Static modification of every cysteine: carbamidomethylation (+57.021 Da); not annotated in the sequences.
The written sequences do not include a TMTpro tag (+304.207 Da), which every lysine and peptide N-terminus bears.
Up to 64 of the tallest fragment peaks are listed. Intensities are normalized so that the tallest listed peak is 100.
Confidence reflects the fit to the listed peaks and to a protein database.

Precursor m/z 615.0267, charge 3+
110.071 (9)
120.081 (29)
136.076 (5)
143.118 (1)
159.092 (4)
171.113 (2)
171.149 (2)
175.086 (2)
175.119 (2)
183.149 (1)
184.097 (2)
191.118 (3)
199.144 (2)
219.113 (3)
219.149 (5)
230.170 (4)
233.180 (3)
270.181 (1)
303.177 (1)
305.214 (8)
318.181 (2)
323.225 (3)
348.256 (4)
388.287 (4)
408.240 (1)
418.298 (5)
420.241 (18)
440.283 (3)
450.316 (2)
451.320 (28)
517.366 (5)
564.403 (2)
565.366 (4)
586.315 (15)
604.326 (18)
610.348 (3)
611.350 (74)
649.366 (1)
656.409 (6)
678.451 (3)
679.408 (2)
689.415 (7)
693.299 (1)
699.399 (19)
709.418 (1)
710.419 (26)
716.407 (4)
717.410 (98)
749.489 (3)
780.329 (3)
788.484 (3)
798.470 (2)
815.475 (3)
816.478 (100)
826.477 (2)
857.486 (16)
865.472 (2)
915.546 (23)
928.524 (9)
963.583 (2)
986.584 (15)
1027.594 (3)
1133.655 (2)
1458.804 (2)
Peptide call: DPSLVVAFVCK
Probability correct: 99%
Modifications: only the fixed ones
Formula: C72[13C]14H141N15[15N]4O22S
Share of listed intensity explained: 83%
Protein's organism: Rattus norvegicus
Observed mass: 1842.058 Da
Order taken from the database: P2-S3
Interpreted peaks: 120.081: Imm-F | 143.118: VA-CO internal | 171.113: VA internal | 171.149: VV-CO internal | 191.118: AF-CO internal | 199.144: VV internal | 219.113: AF internal | 270.181: VVA internal | 305.214: tag ion | 318.181: VAF internal | 420.241: b1 | 451.320: y1 | 586.315: b3-H2O | 604.326: b3 | 611.350: y2 | 689.415: a4 | 699.399: b4-H2O | 710.419: y3 | 717.410: b4 | 788.484: a5 | 798.470: b5-H2O | 816.478: b5 | 857.486: y4 | 915.546: b6 | 928.524: y5 | 986.584: b7 | 1027.594: y6 | 1133.655: b8

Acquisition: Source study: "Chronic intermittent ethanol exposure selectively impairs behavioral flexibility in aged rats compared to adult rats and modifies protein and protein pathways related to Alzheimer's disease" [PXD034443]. Sample source (organism): Rattus norvegicus. Conditions of this sample: material: hippocampus; time: aged (70 weeks old at start); tmt mix: ethanol gavage and water gavage rats; fraction: 15. The peptides result from digestion with trypsin. Instrument | Q Exactive HF.